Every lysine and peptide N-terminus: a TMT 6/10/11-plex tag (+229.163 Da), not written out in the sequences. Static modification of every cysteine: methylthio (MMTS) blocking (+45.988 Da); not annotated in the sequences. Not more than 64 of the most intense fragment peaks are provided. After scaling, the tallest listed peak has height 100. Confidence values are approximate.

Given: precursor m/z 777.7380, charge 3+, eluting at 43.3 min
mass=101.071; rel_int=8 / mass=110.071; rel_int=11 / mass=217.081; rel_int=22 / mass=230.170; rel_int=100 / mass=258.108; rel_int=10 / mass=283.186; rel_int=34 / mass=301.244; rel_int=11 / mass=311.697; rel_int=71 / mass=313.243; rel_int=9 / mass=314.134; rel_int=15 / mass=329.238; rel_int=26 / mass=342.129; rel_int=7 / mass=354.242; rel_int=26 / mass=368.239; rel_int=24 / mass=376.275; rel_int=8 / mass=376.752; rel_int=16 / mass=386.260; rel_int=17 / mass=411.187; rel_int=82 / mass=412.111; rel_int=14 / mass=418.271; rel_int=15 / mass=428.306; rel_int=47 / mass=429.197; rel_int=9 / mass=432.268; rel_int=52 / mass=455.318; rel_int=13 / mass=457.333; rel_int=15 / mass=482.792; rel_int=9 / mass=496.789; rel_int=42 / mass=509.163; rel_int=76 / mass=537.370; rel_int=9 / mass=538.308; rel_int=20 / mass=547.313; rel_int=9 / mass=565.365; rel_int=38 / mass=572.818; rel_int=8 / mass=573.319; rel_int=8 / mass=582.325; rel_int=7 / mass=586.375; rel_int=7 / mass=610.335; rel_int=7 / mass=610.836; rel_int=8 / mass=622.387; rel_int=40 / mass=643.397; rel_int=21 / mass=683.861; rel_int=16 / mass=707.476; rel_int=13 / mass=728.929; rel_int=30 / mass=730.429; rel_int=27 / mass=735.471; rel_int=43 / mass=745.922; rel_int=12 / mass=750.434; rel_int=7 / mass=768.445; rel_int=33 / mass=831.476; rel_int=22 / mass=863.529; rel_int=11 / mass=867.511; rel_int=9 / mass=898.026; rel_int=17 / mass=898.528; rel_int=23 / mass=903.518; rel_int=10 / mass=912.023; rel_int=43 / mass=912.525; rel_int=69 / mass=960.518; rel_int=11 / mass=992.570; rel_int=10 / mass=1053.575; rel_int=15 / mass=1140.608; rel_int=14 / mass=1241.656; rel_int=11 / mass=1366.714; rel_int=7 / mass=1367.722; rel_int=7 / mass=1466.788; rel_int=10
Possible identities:
- VVHGLQETSGEVKPPS(+79.97)E: firm, 99%
Modifications: phosphorylation on S16
Intensity explained: 79%
From protein: UPF0461 protein C5orf24 homolog (Q80X32)
Residues: 172-188
Taxon: Mus musculus
Measured neutral mass: 2330.192 Da
Residues whose order the peaks leave open: S9-E11, V12-K13, P15-E17
Matched peaks:
mass=101.071; rel_int=8; ion=Q immonium / mass=110.071; rel_int=11; ion=H immonium / mass=217.081; rel_int=22; ion=y2-H3PO4 / mass=230.170; rel_int=100; ion=tag ion / mass=258.108; rel_int=10; ion=internal-QE / mass=283.186; rel_int=34; ion=b3^2 / mass=301.244; rel_int=11; ion=a1 / mass=311.697; rel_int=71; ion=b4^2 / mass=313.243; rel_int=9; ion=n/a / mass=314.134; rel_int=15; ion=y3-H3PO4 / mass=329.238; rel_int=26; ion=b1 / mass=342.129; rel_int=7; ion=n/a / mass=354.242; rel_int=26; ion=n/a / mass=368.239; rel_int=24; ion=b5^2 / mass=376.275; rel_int=8; ion=n/a / mass=376.752; rel_int=16; ion=n/a / mass=386.260; rel_int=17; ion=n/a / mass=411.187; rel_int=82; ion=y4-H3PO4 / mass=412.111; rel_int=14; ion=y3 / mass=418.271; rel_int=15; ion=n/a / mass=428.306; rel_int=47; ion=b2 / mass=429.197; rel_int=9; ion=n/a / mass=432.268; rel_int=52; ion=b6^2 / mass=455.318; rel_int=13; ion=internal-KP / mass=457.333; rel_int=15; ion=internal-VK / mass=482.792; rel_int=9; ion=n/a / mass=496.789; rel_int=42; ion=b7^2 / mass=509.163; rel_int=76; ion=y4 / mass=537.370; rel_int=9; ion=a3 / mass=538.308; rel_int=20; ion=b8-H2O^2 / mass=547.313; rel_int=9; ion=b8^2 / mass=565.365; rel_int=38; ion=b3 / mass=572.818; rel_int=8; ion=n/a / mass=573.319; rel_int=8; ion=n/a / mass=582.325; rel_int=7; ion=n/a / mass=586.375; rel_int=7; ion=internal-EVK / mass=610.335; rel_int=7; ion=b10-H2O^2 / mass=610.836; rel_int=8; ion=b10-H2O^2 13C / mass=622.387; rel_int=40; ion=b4 / mass=643.397; rel_int=21; ion=internal-GEVK / mass=683.861; rel_int=16; ion=b11^2 / mass=707.476; rel_int=13; ion=a5 / mass=728.929; rel_int=30; ion=n/a / mass=730.429; rel_int=27; ion=n/a / mass=735.471; rel_int=43; ion=b5 / mass=745.922; rel_int=12; ion=n/a / mass=750.434; rel_int=7; ion=n/a / mass=768.445; rel_int=33; ion=y5-H3PO4 / mass=831.476; rel_int=22; ion=n/a / mass=863.529; rel_int=11; ion=b6 / mass=867.511; rel_int=9; ion=y6-H3PO4 / mass=898.026; rel_int=17; ion=n/a / mass=898.528; rel_int=23; ion=n/a / mass=903.518; rel_int=10; ion=b13-NH3^2 / mass=912.023; rel_int=43; ion=b13^2 / mass=912.525; rel_int=69; ion=b13^2 13C / mass=960.518; rel_int=11; ion=n/a / mass=992.570; rel_int=10; ion=b7 / mass=1053.575; rel_int=15; ion=y8-H3PO4 / mass=1140.608; rel_int=14; ion=y9-H3PO4 / mass=1241.656; rel_int=11; ion=y10-H3PO4 / mass=1366.714; rel_int=7; ion=b11 / mass=1367.722; rel_int=7; ion=b11 13C / mass=1466.788; rel_int=10; ion=n/a

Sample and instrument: The sample was taken from Mus musculus. Conditions of this sample: strain: C57BL/6J; material: quadriceps muscle; extract: TiO2 phosphopeptide enrichment (acetyl-lysine flow-through); sex: female; mixed groups: young, aged, aged + Corylin, pooled reference. Digested with trypsin. The measurements were made on Orbitrap Fusion Lumos.